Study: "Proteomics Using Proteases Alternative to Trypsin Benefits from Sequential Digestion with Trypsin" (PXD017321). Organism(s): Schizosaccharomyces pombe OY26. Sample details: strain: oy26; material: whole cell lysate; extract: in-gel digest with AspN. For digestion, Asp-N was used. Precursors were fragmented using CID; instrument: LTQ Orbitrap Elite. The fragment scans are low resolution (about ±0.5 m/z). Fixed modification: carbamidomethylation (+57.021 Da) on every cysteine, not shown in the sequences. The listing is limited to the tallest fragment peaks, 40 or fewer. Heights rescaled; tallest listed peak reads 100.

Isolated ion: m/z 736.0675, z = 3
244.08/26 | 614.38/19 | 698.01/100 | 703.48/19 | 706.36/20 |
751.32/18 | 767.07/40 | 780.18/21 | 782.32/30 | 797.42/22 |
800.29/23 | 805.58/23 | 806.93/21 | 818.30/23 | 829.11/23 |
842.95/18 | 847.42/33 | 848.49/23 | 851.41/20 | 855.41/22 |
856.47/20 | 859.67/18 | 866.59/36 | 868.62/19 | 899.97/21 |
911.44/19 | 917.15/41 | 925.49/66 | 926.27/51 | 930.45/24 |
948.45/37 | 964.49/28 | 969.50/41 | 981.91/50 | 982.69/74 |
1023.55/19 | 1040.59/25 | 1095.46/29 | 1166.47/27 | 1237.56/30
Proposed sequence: DYIDRALTFAANLQKELPK [99%]
Precursor error: +0.6 ppm
Intensity explained: 49%
Backbone bonds with an ion: 11 of 18
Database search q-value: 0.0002
Species: Schizosaccharomyces pombe
Neutral mass: 2205.181 Da
Residues whose order the peaks leave open: I3-L7, L13-Q14, K15-E16, P18-K19
Fragment assignments: y18+++ (698.01) | b16++ (925.49) | b17++ (981.91) | y8 (969.50) | b8 (948.45) | b7 (847.42) | b11 (1237.56) | b9 (1095.46) | y17++ (964.49) | b10 (1166.47) | y2 (244.08) | y9 (1040.59) | b8-H2O (930.45) | b7 isotope (848.49) | y7 (855.41) | y5 (614.38) | y9-NH3 (1023.55)